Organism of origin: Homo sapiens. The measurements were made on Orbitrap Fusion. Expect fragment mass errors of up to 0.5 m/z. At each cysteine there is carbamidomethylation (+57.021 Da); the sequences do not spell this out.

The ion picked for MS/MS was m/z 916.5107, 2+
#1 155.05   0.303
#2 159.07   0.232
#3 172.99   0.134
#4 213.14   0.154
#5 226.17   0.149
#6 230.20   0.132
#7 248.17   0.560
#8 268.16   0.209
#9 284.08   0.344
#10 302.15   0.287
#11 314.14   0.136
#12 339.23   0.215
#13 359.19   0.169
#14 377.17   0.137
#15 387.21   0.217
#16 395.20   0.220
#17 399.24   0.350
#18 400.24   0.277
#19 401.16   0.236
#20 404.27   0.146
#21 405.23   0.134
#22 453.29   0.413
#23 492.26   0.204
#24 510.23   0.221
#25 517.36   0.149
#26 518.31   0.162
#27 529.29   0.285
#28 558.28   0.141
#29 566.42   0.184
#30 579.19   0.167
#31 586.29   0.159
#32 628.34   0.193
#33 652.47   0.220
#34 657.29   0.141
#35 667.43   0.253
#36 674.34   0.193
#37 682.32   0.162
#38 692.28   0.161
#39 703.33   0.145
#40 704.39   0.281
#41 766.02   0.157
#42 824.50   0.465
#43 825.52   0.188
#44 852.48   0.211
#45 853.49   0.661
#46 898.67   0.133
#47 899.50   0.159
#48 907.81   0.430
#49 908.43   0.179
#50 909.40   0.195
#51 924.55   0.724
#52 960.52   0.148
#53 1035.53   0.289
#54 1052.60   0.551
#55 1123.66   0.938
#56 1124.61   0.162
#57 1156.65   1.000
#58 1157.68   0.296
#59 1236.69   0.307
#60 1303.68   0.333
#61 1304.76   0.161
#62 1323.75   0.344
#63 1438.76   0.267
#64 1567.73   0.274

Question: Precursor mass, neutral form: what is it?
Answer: The neutral mass is 1831.007 Da, from (m/z − 1.00728) × 2.

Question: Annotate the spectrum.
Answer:
155.05  y1 +K[Label:13C(6)15N(2)]
226.17  y2 +A
628.34  y6
824.50  y8 +PV
960.52  y9 +K[Label:13C(6)15N(2)]
1156.65  y11 +PV
1303.68  y12 +F
766.02  y14++ +VQ
172.99  b2 +AT
302.15  b3 +E
401.16  b4 +V
284.08  b3-H2O
529.29  y5 or b5
652.47  y12++ or b12++
907.81  p-H2O++
825.52  y8 M+1
1157.68  y11 M+1
1304.76  y12 M+1

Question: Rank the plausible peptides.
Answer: ATEVQFPVK[Label:13C(6)15N(2)]PVVSSEAK[Label:13C(6)15N(2)]
Conf.: 99%

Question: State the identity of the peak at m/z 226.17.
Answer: The ion observed at m/z 226.17 is y2. It represents the last 2 residues (AK), charge 1+.

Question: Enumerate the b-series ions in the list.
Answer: b2, b3 and b4.